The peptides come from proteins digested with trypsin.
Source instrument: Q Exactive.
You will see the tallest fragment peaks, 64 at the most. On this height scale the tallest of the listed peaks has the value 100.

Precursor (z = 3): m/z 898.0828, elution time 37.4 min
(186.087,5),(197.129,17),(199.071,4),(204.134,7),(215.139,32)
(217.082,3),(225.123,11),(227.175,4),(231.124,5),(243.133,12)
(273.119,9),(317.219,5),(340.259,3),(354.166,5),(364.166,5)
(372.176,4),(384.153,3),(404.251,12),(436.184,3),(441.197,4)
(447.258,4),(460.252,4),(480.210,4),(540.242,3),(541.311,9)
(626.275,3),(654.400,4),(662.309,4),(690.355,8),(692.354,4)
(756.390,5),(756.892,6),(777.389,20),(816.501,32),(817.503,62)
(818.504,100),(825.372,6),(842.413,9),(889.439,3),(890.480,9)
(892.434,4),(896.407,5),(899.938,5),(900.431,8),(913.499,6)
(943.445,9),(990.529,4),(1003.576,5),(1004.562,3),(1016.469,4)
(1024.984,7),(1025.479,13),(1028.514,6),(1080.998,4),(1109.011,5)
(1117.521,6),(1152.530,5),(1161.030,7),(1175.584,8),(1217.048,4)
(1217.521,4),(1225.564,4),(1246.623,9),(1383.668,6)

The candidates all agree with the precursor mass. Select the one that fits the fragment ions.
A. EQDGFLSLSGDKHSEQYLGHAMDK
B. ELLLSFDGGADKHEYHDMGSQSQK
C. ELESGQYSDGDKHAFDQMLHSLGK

Choose C, ELESGQYSDGDKHAFDQMLHSLGK. In terms of matched b and y ions, the counts are 0 for A, 5 for B and 21 for C.

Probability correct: 0.99
Identified fragments: 204.13 [y2+]; 215.14 [a2+]; 225.12 [b2-H2O+]; 243.13 [b2+]; 273.12 [int(SGQ)]; 317.22 [y3+]; 354.17 [b3-H2O+]; 372.18 [b3+]; 404.25 [y4+]; 436.18 [int(SGQY)]; 441.20 [b4-H2O+]; 541.31 [y5+]; 626.28 [b6-H2O+]; 654.40 [y6+]; 692.35 [y12++]; 756.39 [y13++]; 756.89 [y13++ isotope]; 842.41 [y15++]; 899.94 [y16++]; 900.43 [y16++ isotope]; 913.50 [y8+]; 943.45 [y17++]; 1016.47 [y18-NH3++]; 1024.98 [y18++]; 1025.48 [y18++ isotope]; 1028.51 [y9+]; 1109.01 [y20-NH3++]; 1117.52 [y20++]; 1152.53 [y21-NH3++]; 1161.03 [y21++]; 1175.58 [y10+]; 1217.05 [y22-NH3++]; 1225.56 [y22++]; 1246.62 [y11+]; 1383.67 [y12+]